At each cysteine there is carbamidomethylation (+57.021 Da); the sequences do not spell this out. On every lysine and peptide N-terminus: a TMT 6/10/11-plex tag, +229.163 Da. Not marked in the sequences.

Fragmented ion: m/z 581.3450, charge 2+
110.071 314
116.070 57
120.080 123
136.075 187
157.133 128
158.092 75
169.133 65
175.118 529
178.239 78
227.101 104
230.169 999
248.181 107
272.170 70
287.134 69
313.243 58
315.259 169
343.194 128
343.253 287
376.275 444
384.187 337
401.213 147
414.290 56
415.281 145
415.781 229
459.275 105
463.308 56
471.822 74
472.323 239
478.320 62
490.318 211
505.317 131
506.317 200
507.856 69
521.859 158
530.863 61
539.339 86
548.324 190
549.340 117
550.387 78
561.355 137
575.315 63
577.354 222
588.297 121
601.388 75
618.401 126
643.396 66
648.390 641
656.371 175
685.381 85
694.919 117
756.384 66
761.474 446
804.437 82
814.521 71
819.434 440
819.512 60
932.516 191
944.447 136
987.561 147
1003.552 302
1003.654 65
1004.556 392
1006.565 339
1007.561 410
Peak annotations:
175.118: y1
401.213: y3
656.371: y6
819.434: y7
343.253: b1
506.317: b2
577.354: b3
648.390: b4
761.474: b5
987.561: b7
158.092: y1-NH3
287.134: y2-NH3
384.187: y3-NH3
315.259: a1
478.320: a2
136.075: imm Y
230.169: whole tag
Ranking:
* LYAALPER [0.99]
Modifications: only the fixed ones; Mass error: -0.2 ppm; Matched intensity: 44%; Bond coverage: 6 of 7; Order not shown by the fragments: P6-E7

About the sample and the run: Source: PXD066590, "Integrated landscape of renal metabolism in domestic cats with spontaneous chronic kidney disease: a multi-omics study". The sample was taken from Felis catus. Experimental condition: material: kidney cortex. Proteins were subjected to digestion with trypsin. The mass spectrometer was Orbitrap Fusion Lumos.